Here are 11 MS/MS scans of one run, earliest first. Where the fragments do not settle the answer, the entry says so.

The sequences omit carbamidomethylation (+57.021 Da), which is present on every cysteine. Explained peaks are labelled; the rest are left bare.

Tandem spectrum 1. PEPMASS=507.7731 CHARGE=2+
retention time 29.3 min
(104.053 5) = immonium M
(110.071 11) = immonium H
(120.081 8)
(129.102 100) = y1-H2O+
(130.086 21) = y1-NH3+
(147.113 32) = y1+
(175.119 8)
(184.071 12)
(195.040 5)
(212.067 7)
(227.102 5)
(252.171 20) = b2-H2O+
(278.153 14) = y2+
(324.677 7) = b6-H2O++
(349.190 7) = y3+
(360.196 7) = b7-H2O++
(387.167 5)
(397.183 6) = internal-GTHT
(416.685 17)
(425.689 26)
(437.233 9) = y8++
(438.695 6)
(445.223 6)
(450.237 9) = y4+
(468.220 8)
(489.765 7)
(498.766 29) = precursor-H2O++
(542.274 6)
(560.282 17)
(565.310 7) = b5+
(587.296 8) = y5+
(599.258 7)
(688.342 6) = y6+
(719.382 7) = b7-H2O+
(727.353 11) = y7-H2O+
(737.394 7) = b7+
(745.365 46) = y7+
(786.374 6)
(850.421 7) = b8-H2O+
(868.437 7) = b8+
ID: [Formyl]-IKGTHTAMK [90%]

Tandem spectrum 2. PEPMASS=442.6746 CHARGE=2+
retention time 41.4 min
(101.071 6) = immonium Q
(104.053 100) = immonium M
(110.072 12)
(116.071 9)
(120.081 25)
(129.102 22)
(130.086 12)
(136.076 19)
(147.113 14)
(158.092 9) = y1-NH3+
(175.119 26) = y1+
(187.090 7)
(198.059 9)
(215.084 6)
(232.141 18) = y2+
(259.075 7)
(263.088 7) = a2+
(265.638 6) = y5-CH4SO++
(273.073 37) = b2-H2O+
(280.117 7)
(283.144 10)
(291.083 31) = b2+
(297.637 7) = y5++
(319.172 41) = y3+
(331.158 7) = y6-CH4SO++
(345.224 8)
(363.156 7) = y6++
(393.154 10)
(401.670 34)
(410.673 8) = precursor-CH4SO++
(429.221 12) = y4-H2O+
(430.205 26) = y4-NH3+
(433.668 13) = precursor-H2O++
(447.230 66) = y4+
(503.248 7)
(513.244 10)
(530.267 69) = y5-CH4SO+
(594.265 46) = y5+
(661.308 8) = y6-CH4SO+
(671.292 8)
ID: [Formyl]-MMM[Oxidation]QSGR [90%]

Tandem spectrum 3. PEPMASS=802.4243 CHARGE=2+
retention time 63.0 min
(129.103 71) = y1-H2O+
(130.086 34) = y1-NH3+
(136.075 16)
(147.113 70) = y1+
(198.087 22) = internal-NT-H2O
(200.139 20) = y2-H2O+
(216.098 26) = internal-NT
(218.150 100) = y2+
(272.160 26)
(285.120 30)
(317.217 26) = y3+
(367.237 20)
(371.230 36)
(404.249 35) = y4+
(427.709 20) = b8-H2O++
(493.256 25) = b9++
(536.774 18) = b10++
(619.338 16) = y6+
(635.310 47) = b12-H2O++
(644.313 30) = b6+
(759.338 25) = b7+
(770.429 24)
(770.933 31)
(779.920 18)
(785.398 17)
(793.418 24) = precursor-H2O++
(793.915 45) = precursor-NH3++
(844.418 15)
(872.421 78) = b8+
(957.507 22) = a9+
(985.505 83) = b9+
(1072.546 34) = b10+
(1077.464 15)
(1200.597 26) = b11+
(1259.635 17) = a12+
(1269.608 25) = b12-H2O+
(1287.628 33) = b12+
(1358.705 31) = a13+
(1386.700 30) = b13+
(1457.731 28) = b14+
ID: RGNNTTS[Formyl]LLSQSVAK [55%]; else RGNNT[Formyl]TSLLSQSVAK [10%]; else RGNNTT[Formyl]SLLSQSVAK [10%]; else [Formyl]-RGNNTTSLLSQSVAK [5%]

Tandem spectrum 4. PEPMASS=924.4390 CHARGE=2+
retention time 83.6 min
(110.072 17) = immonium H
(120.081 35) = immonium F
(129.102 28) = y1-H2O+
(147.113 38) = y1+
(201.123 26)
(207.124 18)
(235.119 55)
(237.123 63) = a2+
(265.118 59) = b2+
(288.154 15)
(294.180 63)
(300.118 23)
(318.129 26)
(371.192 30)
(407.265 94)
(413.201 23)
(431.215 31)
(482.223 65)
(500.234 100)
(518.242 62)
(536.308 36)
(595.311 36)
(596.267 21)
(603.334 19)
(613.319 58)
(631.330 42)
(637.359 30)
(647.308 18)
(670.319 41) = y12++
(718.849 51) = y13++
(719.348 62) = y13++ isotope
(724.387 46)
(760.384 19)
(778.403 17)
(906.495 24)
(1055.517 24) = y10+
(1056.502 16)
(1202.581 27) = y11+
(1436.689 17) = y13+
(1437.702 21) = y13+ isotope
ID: TYFPHFDVS[Formyl]HGSAQVK [20%]; else TYFPHFDVSHGS[Formyl]AQVK [20%]

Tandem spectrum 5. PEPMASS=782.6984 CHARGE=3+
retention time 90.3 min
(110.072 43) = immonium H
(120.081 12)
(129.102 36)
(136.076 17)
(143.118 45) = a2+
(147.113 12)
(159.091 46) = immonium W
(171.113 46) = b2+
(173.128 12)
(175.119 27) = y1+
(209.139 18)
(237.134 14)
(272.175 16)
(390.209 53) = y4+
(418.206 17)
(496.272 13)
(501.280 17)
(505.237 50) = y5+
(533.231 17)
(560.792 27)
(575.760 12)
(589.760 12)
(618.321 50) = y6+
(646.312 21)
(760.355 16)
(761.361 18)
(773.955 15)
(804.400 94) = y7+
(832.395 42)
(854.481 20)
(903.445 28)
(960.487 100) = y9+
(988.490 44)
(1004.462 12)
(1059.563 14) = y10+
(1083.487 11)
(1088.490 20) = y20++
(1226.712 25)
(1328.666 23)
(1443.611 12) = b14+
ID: VAS[Formyl]EQSSHATCTVGVWIDAGSR [10%]; else VASEQS[Formyl]SHATCTVGVWIDAGSR [10%]; else VASEQSS[Formyl]HATCTVGVWIDAGSR [10%]; else VASEQSSHAT[Formyl]CTVGVWIDAGSR [5%]

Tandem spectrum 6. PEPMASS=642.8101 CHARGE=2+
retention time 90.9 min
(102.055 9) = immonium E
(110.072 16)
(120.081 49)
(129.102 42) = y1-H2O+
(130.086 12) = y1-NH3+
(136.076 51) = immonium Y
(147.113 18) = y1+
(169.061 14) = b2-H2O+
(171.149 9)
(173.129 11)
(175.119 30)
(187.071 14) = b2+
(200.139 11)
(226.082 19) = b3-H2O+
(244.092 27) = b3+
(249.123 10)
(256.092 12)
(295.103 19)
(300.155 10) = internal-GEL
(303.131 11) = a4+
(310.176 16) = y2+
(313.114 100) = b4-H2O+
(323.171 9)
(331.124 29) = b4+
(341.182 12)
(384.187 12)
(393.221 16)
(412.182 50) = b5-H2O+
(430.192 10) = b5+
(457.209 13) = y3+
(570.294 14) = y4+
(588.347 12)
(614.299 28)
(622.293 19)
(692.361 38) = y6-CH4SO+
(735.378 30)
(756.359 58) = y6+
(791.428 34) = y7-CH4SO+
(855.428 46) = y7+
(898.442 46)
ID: [Formyl]-GTGSVVGELM[Oxidation]YK [75%]; else GT[Formyl]GSVVGELM[Oxidation]YK [15%]

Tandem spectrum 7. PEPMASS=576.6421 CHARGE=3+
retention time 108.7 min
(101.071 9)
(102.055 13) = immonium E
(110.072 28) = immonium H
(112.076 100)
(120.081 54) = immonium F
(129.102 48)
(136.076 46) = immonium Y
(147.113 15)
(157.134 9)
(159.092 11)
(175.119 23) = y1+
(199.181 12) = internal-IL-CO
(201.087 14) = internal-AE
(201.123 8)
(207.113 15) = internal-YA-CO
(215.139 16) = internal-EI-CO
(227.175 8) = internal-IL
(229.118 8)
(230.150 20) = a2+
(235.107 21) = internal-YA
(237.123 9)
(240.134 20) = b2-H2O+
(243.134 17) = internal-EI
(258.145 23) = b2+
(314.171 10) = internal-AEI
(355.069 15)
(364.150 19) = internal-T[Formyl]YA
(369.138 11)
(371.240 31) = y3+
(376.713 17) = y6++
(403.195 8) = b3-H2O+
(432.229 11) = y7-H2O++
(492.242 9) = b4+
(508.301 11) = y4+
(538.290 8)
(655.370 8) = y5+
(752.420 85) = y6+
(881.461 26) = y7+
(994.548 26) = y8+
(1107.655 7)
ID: KT[Formyl]YAEILEPFHPVR [60%]; else K[Formyl]TYAEILEPFHPVR [25%]; else [Formyl]-KTYAEILEPFHPVR [5%]

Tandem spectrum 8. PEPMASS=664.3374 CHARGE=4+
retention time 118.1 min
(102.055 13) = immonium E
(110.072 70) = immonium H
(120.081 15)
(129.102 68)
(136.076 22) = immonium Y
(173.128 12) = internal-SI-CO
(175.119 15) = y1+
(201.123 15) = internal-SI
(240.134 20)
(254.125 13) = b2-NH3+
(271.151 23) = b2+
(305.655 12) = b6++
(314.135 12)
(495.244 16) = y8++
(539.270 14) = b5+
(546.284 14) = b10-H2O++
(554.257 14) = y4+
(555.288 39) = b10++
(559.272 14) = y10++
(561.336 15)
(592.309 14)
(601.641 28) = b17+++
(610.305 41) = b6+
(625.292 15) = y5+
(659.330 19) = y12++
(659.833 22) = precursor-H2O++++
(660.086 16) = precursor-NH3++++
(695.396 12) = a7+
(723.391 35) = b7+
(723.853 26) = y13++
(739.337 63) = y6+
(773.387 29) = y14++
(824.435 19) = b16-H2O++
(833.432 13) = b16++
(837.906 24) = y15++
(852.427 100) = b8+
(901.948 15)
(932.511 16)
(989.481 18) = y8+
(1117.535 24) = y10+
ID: NRPGNALEKEVESIGAHLNAYS[Formyl]TR [55%]; else NRPGNALEKEVESIGAHLNAYST[Formyl]R [30%]

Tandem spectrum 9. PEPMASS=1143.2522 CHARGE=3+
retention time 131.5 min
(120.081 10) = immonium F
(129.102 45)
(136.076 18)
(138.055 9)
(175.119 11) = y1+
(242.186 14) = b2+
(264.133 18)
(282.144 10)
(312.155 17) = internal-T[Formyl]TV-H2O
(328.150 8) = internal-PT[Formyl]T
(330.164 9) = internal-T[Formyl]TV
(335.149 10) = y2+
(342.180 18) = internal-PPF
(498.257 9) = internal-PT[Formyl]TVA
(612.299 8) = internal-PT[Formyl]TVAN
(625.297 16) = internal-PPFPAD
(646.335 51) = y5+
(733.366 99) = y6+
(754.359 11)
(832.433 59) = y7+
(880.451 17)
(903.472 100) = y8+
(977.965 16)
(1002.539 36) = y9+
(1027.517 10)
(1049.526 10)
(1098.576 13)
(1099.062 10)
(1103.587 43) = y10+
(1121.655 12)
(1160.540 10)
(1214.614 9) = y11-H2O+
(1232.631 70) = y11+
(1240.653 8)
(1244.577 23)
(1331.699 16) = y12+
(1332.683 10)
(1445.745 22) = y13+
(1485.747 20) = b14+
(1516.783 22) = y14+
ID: LKPPFPADVGVFGCPT[Formyl]TVANVETVAVSPTICR [20%]; else LKPPFPADVGVFGCPTT[Formyl]VANVETVAVSPTICR [20%]

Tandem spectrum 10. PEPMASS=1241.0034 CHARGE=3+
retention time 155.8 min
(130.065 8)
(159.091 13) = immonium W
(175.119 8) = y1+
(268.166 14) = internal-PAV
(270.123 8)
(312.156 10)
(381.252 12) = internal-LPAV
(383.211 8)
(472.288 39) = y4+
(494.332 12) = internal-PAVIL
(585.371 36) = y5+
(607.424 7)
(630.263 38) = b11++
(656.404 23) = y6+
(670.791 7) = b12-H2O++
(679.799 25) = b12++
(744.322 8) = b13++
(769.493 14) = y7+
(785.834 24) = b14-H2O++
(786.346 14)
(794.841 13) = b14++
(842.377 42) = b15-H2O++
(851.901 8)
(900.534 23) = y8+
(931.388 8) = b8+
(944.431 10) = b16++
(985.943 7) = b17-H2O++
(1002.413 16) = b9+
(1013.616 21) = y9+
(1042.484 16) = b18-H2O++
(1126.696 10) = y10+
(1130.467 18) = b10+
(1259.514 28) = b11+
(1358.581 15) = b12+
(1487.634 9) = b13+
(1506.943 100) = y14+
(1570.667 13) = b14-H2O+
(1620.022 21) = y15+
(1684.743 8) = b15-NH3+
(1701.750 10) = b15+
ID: LTHTS[Formyl]TM[Oxidation]DAQEVETIWTILPAVILIMIALPSLR [30%]; else LTHT[Formyl]STM[Oxidation]DAQEVETIWTILPAVILIMIALPSLR [15%]; else LT[Formyl]HTSTM[Oxidation]DAQEVETIWTILPAVILIMIALPSLR [15%]; else LTHTST[Formyl]M[Oxidation]DAQEVETIWTILPAVILIMIALPSLR [15%]

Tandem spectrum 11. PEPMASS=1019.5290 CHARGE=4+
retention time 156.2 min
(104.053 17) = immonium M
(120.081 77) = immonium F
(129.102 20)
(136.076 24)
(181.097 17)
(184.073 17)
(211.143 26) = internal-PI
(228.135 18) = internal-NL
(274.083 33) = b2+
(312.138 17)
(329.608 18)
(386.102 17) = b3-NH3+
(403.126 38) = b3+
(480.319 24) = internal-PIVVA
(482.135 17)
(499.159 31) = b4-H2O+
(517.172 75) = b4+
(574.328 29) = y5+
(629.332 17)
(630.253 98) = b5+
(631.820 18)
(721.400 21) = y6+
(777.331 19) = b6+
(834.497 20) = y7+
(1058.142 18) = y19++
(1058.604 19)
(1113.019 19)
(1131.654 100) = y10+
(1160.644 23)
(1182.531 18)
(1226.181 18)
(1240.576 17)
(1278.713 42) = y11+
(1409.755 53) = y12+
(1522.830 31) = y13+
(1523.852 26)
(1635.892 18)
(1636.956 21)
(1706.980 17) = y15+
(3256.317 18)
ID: [Formyl]-MNENLFASFITPTMMGFPIVVAIIMFPSILFPSSKR [40%]

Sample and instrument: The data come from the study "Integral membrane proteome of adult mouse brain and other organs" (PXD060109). Sample origin: Mus musculus. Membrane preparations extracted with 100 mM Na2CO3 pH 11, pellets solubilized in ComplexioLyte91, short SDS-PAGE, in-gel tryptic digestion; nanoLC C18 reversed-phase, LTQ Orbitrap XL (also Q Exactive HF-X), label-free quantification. Conditions of this sample: genotype: wild type; material: heart; extract: integral membrane fraction (carbonate-extracted); time: adult. The protease used was trypsin.